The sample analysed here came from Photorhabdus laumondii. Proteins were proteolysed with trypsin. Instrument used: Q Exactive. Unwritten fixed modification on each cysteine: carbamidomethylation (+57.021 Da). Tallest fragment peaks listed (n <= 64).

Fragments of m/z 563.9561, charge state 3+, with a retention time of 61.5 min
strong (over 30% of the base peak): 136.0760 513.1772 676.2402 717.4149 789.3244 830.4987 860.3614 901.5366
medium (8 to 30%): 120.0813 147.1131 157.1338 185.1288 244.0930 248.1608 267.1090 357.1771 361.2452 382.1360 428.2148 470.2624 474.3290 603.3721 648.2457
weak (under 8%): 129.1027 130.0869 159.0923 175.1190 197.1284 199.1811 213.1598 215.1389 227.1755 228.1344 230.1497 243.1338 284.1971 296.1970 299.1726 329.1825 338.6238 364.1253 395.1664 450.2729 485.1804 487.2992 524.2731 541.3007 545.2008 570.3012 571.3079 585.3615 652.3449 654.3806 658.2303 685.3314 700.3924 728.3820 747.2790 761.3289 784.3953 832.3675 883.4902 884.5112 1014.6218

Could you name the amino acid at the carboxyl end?
Lysine, i.e. K.

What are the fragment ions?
{"147.1131": "y1 +K", "248.1608": "y2 +T", "361.2452": "y3 +L", "474.3290": "y4 +L", "603.3721": "y5 +E", "717.4149": "y6 +N", "830.4987": "y7 +I", "901.5366": "y8 +A", "1014.6218": "y9 +I", "267.1090": "b2 +HE", "382.1360": "b3 +D", "513.1772": "b4 +M", "676.2402": "b5 +Y", "338.6238": "b5++", "789.3244": "b6 +I", "395.1664": "b6++", "860.3614": "b7 +A", "129.1027": "y1-H2O", "130.0869": "y1-NH3", "230.1497": "y2-H2O", "585.3615": "y5-H2O", "700.3924": "y6-NH3", "884.5112": "y8-NH3", "364.1253": "b3-H2O", "658.2303": "b5-H2O", "485.1804": "a4", "648.2457": "a5", "761.3289": "a6", "832.3675": "a7", "157.1338": "internal IA-CO", "185.1288": "internal IA", "197.1284": "internal LT-H2O", "199.1811": "internal LL-CO", "215.1389": "internal LT", "227.1755": "internal LL", "228.1344": "internal IN", "243.1338": "internal EL", "244.0930": "internal NE", "299.1726": "internal AIN", "357.1771": "internal INE", "428.2148": "internal AINE", "470.2624": "internal INEL", "136.0760": "immonium Y"}

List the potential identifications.
HEDMYIAINELLTK
ID confidence: 99%

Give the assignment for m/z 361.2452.
It is y3 at m/z 361.2452: the last 3 residues (LTK), charge 1+.